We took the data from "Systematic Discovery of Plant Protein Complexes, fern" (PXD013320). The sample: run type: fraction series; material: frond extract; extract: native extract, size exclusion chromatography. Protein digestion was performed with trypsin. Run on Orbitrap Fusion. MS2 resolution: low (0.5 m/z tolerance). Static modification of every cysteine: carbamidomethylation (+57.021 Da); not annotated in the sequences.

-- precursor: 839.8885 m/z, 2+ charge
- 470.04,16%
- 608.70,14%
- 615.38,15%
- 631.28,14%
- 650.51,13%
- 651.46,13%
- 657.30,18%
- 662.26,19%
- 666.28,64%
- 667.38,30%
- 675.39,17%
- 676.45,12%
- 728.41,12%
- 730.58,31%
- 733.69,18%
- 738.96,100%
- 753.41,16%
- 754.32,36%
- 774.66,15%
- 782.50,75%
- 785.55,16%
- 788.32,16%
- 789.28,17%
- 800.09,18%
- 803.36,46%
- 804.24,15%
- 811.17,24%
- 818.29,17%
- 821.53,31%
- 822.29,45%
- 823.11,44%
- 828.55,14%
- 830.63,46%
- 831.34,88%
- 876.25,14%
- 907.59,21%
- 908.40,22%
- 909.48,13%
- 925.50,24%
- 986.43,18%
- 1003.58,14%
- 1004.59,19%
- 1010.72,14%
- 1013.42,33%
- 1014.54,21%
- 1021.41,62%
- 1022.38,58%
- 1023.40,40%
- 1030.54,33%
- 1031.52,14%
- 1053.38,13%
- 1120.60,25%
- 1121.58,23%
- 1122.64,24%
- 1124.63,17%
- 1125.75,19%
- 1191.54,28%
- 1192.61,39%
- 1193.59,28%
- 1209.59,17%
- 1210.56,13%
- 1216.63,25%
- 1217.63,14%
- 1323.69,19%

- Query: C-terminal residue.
  K, lysine.

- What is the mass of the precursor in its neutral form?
  1677.762 Da, found by subtracting 1.00728 from the m/z and multiplying the difference by 2.

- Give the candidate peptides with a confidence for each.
  DSPYWNIHPVYCK [near certain, 99%]

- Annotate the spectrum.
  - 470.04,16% [y3]
- 608.70,14% [none]
- 615.38,15% [none]
- 631.28,14% [b5-18]
- 650.51,13% [none]
- 651.46,13% [none]
- 657.30,18% [none]
- 662.26,19% [none]
- 666.28,64% [y5]
- 667.38,30% [y5 iso1]
- 675.39,17% [none]
- 676.45,12% [none]
- 728.41,12% [none]
- 730.58,31% [none]
- 733.69,18% [none]
- 738.96,100% [y11^2]
- 753.41,16% [none]
- 754.32,36% [none]
- 774.66,15% [none]
- 782.50,75% [y12^2]
- 785.55,16% [none]
- 788.32,16% [none]
- 789.28,17% [none]
- 800.09,18% [none]
- 803.36,46% [y6]
- 804.24,15% [y6 iso1]
- 811.17,24% [none]
- 818.29,17% [none]
- 821.53,31% [none]
- 822.29,45% [none]
- 823.11,44% [none]
- 828.55,14% [none]
- 830.63,46% [none]
- 831.34,88% [precursor-18^2]
- 876.25,14% [b7]
- 907.59,21% [none]
- 908.40,22% [none]
- 909.48,13% [none]
- 925.50,24% [none]
- 986.43,18% [none]
- 1003.58,14% [none]
- 1004.59,19% [none]
- 1010.72,14% [none]
- 1013.42,33% [b8]
- 1014.54,21% [b8 iso1]
- 1021.41,62% [none]
- 1022.38,58% [none]
- 1023.40,40% [none]
- 1030.54,33% [y8]
- 1031.52,14% [y8 iso1]
- 1053.38,13% [none]
- 1120.60,25% [none]
- 1121.58,23% [none]
- 1122.64,24% [none]
- 1124.63,17% [none]
- 1125.75,19% [none]
- 1191.54,28% [b10-18]
- 1192.61,39% [none]
- 1193.59,28% [none]
- 1209.59,17% [b10]
- 1210.56,13% [b10 iso1]
- 1216.63,25% [y9]
- 1217.63,14% [y9 iso1]
- 1323.69,19% [none]

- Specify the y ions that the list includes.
  y3, y5, y6, y8, y9, y11 and y12.

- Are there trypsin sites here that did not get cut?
  Missed cleavages: none.